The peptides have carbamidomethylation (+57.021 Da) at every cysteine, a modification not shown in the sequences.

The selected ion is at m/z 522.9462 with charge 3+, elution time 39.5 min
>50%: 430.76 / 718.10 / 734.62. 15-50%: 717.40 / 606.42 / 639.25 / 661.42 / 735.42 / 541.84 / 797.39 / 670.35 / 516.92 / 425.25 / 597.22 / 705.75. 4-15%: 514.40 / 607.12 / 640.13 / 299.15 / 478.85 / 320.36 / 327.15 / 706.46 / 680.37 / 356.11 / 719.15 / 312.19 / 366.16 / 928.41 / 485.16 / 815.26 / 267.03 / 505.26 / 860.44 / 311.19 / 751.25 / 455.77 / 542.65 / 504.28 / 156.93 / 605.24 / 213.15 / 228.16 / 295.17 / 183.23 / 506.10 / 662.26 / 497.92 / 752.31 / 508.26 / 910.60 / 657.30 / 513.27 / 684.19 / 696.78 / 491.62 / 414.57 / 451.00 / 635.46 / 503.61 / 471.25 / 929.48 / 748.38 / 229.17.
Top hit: VGAQEGDASILTIHR, 0.99
Error: +0.4 ppm | Share of listed intensity explained: 40% | Bond coverage: 11 of 14 | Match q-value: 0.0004 | From protein: Collagen alpha-1(VII) chain (Col7a1, Q63870) | Location: 580-594 | Observed mass: 1565.817 Da
Peaks accounted for:
213.15: y3^2
228.16: b3
312.19: y2
320.36: y5^2 or b7-18^2
356.11: b4
425.25: y3
485.16: b5
508.26: y4-18
513.27: y9^2
516.92: precursor-18^3
541.84: y10^2
606.42: y11^2
639.25: y5
640.13: y5 iso1
657.30: b7
661.42: y12-18^2
670.35: y12^2
705.75: y13^2
734.62: y14^2
815.26: b9
910.60: y8
928.41: b10
929.48: b10 iso1

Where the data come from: The origin of the sample is Mus musculus. Sample details: treatment: pulsed SILAC heavy lysine diet. Cleaved with trypsin. Fragmentation type: CID. Fragment tolerance: 0.5 m/z.